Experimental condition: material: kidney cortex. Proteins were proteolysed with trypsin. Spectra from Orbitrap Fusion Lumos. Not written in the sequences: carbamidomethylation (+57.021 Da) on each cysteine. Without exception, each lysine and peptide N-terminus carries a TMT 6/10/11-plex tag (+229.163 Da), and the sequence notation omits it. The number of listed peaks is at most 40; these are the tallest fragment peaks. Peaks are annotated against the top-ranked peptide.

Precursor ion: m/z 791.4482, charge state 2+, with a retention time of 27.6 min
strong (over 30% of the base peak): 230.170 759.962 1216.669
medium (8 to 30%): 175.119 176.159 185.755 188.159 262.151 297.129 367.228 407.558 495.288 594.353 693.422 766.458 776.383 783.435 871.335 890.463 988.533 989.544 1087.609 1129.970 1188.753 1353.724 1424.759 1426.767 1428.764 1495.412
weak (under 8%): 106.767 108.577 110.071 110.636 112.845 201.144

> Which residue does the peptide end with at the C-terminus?
Arginine, i.e. R.

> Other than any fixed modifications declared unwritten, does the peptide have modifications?
The answer is no.

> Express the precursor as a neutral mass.
It is 1580.882 Da, since (m/z − 1.00728) × 2 gives that value.

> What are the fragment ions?
imm. H 110.071
y1 175.119
intact tag 230.170
y2 262.151
b1 367.228
b2 495.288
b3 594.353
b4 693.422
y7 776.383
y9 988.533
y9 M+1 989.544
y10 1087.609

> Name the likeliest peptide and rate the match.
{"HQVVIANSIESR": "99%"}

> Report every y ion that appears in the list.
y1, y2, y7, y9 and y10.

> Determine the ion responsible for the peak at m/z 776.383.
m/z 776.383 = y7; the last 7 residues (ANSIESR), charge 1+.

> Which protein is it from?
DNA/pantothenate metabolism flavoprotein C-terminal domain-containing protein (PPCS, A0ABI8ABC3), residues 357 to 368.

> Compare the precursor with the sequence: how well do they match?
Compared with the calculated m/z (791.4491), the error amounts to -1.2 ppm.